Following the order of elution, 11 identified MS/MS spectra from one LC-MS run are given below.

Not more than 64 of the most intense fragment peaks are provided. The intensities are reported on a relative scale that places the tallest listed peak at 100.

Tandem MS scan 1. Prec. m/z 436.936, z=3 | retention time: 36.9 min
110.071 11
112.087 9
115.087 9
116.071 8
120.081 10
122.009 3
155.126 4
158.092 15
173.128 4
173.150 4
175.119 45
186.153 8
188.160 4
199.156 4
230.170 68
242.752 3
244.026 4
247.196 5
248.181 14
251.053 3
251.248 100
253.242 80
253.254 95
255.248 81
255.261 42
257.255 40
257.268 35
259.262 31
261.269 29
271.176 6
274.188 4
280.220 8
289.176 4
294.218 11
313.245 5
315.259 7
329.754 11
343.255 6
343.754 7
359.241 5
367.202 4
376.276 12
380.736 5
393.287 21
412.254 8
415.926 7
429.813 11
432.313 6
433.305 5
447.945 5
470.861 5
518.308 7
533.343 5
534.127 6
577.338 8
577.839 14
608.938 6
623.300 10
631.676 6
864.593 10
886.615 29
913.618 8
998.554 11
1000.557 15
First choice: [+229.1629]-K[+229.1629]VVTC[+45.9877]VR, highly likely
Precursor neutral mass: 1307.786 Da
Labelled peaks: {"112.087": "imm R-NH3", "158.092": "y1-NH3", "175.119": "y1", "230.170": "tag ion", "274.188": "y2", "294.218": "b1^2", "343.754": "b2^2", "393.287": "b3^2", "518.308": "b5^2", "623.300": "y5", "886.615": "b4"}

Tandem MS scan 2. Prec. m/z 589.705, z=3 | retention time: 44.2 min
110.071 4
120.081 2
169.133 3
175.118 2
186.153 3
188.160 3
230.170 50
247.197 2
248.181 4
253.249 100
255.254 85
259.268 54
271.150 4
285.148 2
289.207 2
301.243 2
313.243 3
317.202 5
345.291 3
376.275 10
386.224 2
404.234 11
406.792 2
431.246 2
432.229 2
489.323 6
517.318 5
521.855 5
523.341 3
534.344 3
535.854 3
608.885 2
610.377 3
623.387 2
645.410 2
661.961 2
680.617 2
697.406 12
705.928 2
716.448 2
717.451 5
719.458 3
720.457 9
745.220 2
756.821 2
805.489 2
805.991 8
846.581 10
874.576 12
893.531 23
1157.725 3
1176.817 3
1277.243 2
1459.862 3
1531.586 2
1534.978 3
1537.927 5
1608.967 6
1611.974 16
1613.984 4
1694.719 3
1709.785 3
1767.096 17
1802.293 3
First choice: (+229.16)-SSIK(+229.16)PVSSFK(+229.16), almost certain
Modified residues: a TMT 6/10/11-plex tag on the N-terminus, a TMT 6/10/11-plex tag on K4 and a TMT 6/10/11-plex tag on K10
Chemical formula: C73[13C]12H142N15[15N]3O21
Calculated monoisotopic mass: 1766.0911 Da
Precursor neutral mass: 1766.093 Da
Stretches of unproven order: P5-V6
Labelled peaks: {"120.081": "imm F", "230.170": "tag ion", "289.207": "a1", "317.202": "b1", "376.275": "y1", "386.224": "b2-H2O", "404.234": "b2", "489.323": "a3", "517.318": "b3", "523.341": "y2", "535.854": "b6^2", "610.377": "y3", "697.406": "y4", "846.581": "a4", "874.576": "b4", "893.531": "y6", "1157.725": "b7", "1767.096": "prec"}

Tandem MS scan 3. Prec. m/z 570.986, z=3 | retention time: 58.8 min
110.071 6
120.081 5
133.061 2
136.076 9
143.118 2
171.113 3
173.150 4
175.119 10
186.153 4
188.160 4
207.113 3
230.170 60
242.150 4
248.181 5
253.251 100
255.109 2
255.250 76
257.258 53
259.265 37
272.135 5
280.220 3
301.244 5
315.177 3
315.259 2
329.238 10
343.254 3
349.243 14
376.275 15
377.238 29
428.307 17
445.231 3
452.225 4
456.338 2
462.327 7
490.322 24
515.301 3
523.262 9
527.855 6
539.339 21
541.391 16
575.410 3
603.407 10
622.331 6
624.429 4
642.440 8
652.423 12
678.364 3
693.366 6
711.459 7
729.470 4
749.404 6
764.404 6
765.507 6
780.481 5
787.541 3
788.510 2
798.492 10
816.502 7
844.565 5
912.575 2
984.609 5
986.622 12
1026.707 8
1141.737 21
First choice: (+229.16)-VVLTSSMAAVAYNR, almost certain
Modified residues: a TMT 6/10/11-plex tag on the N-terminus
Chemical formula: C72[13C]4H128N19[15N]O22S
Calculated monoisotopic mass: 1709.9337 Da
Precursor neutral mass: 1709.936 Da
Stretches of unproven order: Y12-N13
Labelled peaks: {"136.076": "imm Y", "175.119": "y1", "230.170": "tag ion", "272.135": "y2-NH3", "301.244": "a1", "329.238": "b1", "428.307": "b2", "452.225": "y3", "523.262": "y4", "541.391": "b3", "622.331": "y5", "624.429": "b4-H2O", "642.440": "b4", "693.366": "y6", "711.459": "b5-H2O", "729.470": "b5", "764.404": "y7", "788.510": "a6", "798.492": "b6-H2O", "816.502": "b6"}

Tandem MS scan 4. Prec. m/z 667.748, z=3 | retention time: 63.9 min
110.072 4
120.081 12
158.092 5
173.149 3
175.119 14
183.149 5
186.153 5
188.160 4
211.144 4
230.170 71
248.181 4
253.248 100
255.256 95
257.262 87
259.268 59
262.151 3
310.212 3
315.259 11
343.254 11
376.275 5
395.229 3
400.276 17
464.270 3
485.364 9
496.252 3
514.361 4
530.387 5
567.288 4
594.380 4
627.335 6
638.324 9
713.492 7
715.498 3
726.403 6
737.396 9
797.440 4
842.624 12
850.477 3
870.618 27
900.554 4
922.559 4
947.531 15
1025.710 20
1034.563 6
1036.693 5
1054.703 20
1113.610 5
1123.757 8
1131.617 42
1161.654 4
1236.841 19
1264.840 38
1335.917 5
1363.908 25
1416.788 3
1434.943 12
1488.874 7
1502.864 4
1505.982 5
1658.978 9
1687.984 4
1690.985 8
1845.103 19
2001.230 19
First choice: (+229.16)-LGIK(+229.16)PSPIVAAFSSR, almost certain
Modified residues: a TMT 6/10/11-plex tag on the N-terminus and a TMT 6/10/11-plex tag on K4
Chemical formula: C87[13C]8H159N21[15N]2O23
Calculated monoisotopic mass: 2000.2188 Da
Precursor neutral mass: 2000.222 Da
Stretches of unproven order: F12-S13
Labelled peaks: {"120.081": "imm F", "158.092": "y1-NH3", "175.119": "y1", "230.170": "tag ion", "262.151": "y2", "310.212": "int(PIV)", "315.259": "a1", "343.254": "b1", "395.229": "int(PSPI)", "400.276": "b2", "485.364": "a3", "496.252": "y4", "567.288": "y5", "638.324": "y6", "737.396": "y7", "842.624": "a4", "850.477": "y8", "870.618": "b4", "947.531": "y9", "1034.563": "y10", "1036.693": "b6-H2O", "1054.703": "b6", "1113.610": "y11-H2O", "1131.617": "y11", "1236.841": "a8", "1264.840": "b8", "1335.917": "a9", "1363.908": "b9", "1434.943": "b10", "1488.874": "y12", "1505.982": "b11", "1658.978": "y14", "2001.230": "prec"}

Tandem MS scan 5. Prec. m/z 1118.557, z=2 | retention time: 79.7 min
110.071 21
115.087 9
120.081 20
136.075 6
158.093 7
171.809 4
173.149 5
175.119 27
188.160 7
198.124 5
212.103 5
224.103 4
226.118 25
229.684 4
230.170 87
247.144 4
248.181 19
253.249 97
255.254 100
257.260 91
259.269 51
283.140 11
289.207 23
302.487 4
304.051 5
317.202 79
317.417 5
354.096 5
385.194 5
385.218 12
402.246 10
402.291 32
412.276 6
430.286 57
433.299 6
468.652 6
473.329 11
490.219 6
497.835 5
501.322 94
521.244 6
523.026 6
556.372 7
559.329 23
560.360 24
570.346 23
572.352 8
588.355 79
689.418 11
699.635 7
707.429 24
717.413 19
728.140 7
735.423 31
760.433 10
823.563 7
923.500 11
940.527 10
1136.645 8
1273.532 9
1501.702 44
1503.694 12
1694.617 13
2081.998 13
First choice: [+229.1629]-SLASFPQGC[+45.9877]FYSTAVGGLR, highly likely
Precursor neutral mass: 2235.099 Da
Labelled peaks: {"120.081": "imm F", "136.075": "imm Y", "158.093": "y1-NH3", "175.119": "y1", "198.124": "int(PQ-CO)", "226.118": "int(PQ)", "230.170": "tag ion", "283.140": "int(PQG)", "289.207": "a1", "317.202": "b1", "354.096": "int(GC[+45.9877]F)", "385.218": "y4-NH3", "402.246": "y4", "402.291": "a2", "412.276": "b2-H2O", "430.286": "b2", "473.329": "a3", "501.322": "b3", "560.360": "a4", "570.346": "b4-H2O", "572.352": "y6", "588.355": "b4", "707.429": "a5", "717.413": "b5-H2O", "735.423": "b5", "760.433": "y8", "923.500": "y9", "1501.702": "y14"}

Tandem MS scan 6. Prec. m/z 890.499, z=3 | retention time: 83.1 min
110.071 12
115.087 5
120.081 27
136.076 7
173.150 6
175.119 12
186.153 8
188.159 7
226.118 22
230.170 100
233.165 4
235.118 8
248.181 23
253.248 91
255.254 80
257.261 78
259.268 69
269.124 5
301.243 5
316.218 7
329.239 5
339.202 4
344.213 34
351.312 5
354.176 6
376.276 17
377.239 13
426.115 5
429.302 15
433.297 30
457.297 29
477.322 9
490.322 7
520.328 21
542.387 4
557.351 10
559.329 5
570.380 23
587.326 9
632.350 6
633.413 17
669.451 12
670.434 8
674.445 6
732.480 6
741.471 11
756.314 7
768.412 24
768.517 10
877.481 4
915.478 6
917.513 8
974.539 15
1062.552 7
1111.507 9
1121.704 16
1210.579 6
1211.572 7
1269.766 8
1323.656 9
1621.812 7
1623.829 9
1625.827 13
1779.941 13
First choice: (+229.16)-FLYDFFLYK(+229.16)PPTSDTK(+229.16), highly likely
Modified residues: a TMT 6/10/11-plex tag on the N-terminus, a TMT 6/10/11-plex tag on K9 and a TMT 6/10/11-plex tag on K16
Chemical formula: C122[13C]12H196N21[15N]3O32
Calculated monoisotopic mass: 2668.4761 Da
Precursor neutral mass: 2668.475 Da
Stretches of unproven order: Y3-D4, L7-K9, P11-D14
Labelled peaks: {"120.081": "imm F", "136.076": "imm Y", "230.170": "tag ion", "376.276": "y1", "377.239": "b1", "477.322": "y2", "490.322": "b2", "768.412": "b4", "877.481": "y6", "915.478": "b5", "974.539": "y7", "1062.552": "b6"}

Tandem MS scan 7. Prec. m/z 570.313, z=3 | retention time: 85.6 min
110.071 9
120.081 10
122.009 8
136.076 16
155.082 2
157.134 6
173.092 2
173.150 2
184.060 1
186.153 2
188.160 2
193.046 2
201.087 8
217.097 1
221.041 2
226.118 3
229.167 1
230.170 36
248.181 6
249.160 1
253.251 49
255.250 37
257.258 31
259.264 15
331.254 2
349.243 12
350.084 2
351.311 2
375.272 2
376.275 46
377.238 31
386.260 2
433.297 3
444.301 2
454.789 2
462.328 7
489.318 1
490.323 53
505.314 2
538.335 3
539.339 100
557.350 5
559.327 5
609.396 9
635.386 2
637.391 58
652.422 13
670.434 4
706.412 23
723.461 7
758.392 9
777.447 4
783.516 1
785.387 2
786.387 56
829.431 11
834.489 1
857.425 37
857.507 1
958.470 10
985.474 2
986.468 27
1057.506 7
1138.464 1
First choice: [+229.1629]-FLFC[+45.9877]AEAIYK[+229.1629], highly likely
Precursor neutral mass: 1707.917 Da
Labelled peaks: {"120.081": "imm F", "136.076": "imm Y", "173.092": "int(AE-CO)", "193.046": "int(C[+45.9877]A-CO)", "201.087": "int(AE)", "221.041": "int(C[+45.9877]A)", "230.170": "tag ion", "349.243": "a1", "350.084": "int(C[+45.9877]AE)", "376.275": "y1", "377.238": "b1", "462.328": "a2", "490.323": "b2", "539.339": "y2", "609.396": "a3", "637.391": "b3", "652.422": "y3", "723.461": "y4", "758.392": "a4", "786.387": "b4", "829.431": "a5", "834.489": "y5-H2O", "857.425": "b5", "958.470": "a6", "986.468": "b6", "1057.506": "b7"}

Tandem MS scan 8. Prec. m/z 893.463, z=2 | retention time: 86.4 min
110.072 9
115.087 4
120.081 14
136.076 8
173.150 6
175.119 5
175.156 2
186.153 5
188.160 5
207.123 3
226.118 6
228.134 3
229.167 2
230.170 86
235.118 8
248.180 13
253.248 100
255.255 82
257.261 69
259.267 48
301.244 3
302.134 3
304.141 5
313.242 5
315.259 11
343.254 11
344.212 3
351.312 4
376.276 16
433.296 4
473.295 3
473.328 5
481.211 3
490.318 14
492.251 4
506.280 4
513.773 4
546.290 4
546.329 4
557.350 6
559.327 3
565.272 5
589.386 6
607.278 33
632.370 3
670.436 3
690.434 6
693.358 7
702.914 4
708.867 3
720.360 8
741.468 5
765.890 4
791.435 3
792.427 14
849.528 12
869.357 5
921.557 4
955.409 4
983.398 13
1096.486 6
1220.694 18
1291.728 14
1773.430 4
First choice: [+229.1629]-LC[+45.9877]DLC[+45.9877]NITVNK[+229.1629], highly likely
Precursor neutral mass: 1784.911 Da
Labelled peaks: {"230.170": "tag ion", "315.259": "a1", "343.254": "b1", "376.276": "y1", "473.295": "y2-NH3", "490.318": "y2", "492.251": "b2", "589.386": "y3", "607.278": "b3", "690.434": "y4", "720.360": "b4", "869.357": "b5", "955.409": "a6", "983.398": "b6", "1096.486": "b7"}

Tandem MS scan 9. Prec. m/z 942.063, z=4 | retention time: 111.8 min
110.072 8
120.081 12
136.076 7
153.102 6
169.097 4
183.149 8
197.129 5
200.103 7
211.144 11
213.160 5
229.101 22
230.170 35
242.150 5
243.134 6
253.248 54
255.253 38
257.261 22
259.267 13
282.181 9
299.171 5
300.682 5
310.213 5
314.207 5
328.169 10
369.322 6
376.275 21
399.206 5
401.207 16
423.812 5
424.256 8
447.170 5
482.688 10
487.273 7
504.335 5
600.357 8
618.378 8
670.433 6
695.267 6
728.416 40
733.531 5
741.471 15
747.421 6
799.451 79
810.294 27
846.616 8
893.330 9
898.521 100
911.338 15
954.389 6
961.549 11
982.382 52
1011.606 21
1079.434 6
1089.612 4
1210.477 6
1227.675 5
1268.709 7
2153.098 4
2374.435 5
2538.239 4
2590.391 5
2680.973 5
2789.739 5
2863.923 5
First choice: (+229.16)-EQIQAVIEAGLIAPLVNLLQNAEFDIK(+229.16)K(+229.16), highly likely
Modified residues: a TMT 6/10/11-plex tag on the N-terminus, a TMT 6/10/11-plex tag on K27 and a TMT 6/10/11-plex tag on K28
Chemical formula: C164[13C]12H293N38[15N]3O48
Calculated monoisotopic mass: 3764.2060 Da
Precursor neutral mass: 3764.223 Da
Stretches of unproven order: E1-Q2, E8-G10, L11-D25
Labelled peaks: {"120.081": "imm F", "230.170": "tag ion", "242.150": "int(AGL)", "282.181": "int(IAP)", "299.171": "int(QAV)", "310.213": "int(PLV)", "376.275": "y1", "423.812": "y3^2", "424.256": "int(PLVN)", "487.273": "b2", "600.357": "b3", "728.416": "b4", "733.531": "y2", "799.451": "b5", "846.616": "y3", "898.521": "b6", "1011.606": "b7", "1268.709": "b10"}

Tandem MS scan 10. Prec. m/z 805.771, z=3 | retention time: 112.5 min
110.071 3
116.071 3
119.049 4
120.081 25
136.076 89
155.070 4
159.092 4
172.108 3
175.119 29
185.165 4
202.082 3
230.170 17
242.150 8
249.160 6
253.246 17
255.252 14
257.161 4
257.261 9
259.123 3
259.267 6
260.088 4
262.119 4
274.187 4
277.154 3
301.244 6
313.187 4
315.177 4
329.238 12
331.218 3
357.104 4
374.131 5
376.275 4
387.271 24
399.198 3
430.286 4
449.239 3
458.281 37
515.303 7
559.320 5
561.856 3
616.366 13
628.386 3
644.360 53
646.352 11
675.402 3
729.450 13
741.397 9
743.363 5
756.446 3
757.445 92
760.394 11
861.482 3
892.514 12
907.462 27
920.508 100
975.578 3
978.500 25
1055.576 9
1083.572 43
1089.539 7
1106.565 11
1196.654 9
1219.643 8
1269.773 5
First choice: (+229.16)-VEWLYYILQAFNSGDLVR, almost certain
Modified residues: a TMT 6/10/11-plex tag on the N-terminus
Chemical formula: C112[13C]4H172N25[15N]O30
Calculated monoisotopic mass: 2414.2837 Da
Precursor neutral mass: 2414.291 Da
Stretches of unproven order: G14-D15
Labelled peaks: {"120.081": "imm F", "136.076": "imm Y", "159.092": "imm W", "175.119": "y1", "202.082": "int(NS)", "230.170": "tag ion", "242.150": "int(LQ)", "249.160": "int(LY-CO)", "257.161": "y2-NH3", "260.088": "int(SGD)", "262.119": "int(FN)", "274.187": "y2", "277.154": "int(LY)", "301.244": "a1", "313.187": "int(LQA)", "329.238": "b1", "374.131": "int(NSGD)", "387.271": "y3", "430.286": "a2", "458.281": "b2", "559.320": "y5", "616.366": "a3", "644.360": "b3", "646.352": "y6", "729.450": "a4", "743.363": "y7-NH3", "757.445": "b4", "760.394": "y7", "892.514": "a5", "907.462": "y8", "920.508": "b5", "978.500": "y9", "1055.576": "a6", "1083.572": "b6", "1089.539": "y10-NH3", "1106.565": "y10", "1196.654": "b7", "1219.643": "y11"}

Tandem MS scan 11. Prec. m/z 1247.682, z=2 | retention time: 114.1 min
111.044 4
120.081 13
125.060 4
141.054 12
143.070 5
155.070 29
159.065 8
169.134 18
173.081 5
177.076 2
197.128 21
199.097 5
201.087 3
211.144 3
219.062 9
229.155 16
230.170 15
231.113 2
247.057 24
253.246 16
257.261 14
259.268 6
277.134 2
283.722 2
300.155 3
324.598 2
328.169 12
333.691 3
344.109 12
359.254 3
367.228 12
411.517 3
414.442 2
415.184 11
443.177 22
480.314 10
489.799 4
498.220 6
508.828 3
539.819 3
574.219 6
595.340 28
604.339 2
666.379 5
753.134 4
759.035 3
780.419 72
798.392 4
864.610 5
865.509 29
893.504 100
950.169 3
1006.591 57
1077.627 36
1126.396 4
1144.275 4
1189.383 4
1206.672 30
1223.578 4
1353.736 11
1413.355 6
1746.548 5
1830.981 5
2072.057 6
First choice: [+229.1629]-HIDANLLAEFIPC[+45.9877]PVMLLPL, highly likely
Precursor neutral mass: 2493.349 Da
Labelled peaks: {"120.081": "imm F", "169.134": "int(PV-CO)", "197.128": "int(PV)", "201.087": "int(AE)", "211.144": "y2-H2O", "219.062": "int(PC[+45.9877]-CO)", "229.155": "y2", "230.170": "tag ion", "247.057": "int(PC[+45.9877])", "300.155": "int(IDA)", "328.169": "int(PVM)", "344.109": "int(PC[+45.9877]P)", "367.228": "b1", "443.177": "int(PC[+45.9877]PV)", "480.314": "b2", "574.219": "int(PC[+45.9877]PVM)", "595.340": "b3", "666.379": "b4", "780.419": "b5", "865.509": "a6", "893.504": "b6", "1006.591": "b7", "1077.627": "b8", "1206.672": "b9", "1353.736": "b10"}

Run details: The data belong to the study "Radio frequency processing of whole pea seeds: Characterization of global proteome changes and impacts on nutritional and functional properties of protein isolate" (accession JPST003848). The sample was prepared from Lathyrus oleraceus subsp. oleraceus. Sample conditions: material: seed protein isolate. Enzyme used for proteolysis: trypsin. The peptides were measured on Q Exactive.